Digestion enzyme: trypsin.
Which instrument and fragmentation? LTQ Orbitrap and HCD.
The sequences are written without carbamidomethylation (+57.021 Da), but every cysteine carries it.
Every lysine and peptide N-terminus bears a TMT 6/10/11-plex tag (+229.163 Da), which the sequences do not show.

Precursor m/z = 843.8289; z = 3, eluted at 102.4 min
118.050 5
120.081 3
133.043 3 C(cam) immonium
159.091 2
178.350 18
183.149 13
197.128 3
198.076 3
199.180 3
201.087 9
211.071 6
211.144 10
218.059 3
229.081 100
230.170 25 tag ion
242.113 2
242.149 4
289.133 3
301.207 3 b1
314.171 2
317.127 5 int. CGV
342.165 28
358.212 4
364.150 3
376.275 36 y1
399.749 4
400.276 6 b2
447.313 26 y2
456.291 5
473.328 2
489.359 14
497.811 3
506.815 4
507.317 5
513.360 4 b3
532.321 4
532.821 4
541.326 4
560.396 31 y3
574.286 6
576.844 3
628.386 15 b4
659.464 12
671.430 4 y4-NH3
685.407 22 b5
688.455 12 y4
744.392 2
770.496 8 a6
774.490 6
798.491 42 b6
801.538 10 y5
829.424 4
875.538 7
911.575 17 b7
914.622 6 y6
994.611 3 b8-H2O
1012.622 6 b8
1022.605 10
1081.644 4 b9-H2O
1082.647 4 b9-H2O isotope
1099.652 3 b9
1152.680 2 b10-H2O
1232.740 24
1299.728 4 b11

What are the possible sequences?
{"AVLDGLLTSAECGVLLQLAK": "firm, 99%"}

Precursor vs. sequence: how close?
From the calculated m/z, 843.8291, an error of -0.2 ppm follows.

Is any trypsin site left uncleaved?
No site was missed.

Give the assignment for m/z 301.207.
Ion b1 is the peak at m/z 301.207: the first residue (A), charge 1+.

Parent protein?
Prolyl 3-hydroxylase 3 (P3h3, Q8CG70, Mus musculus), residues 463 to 482.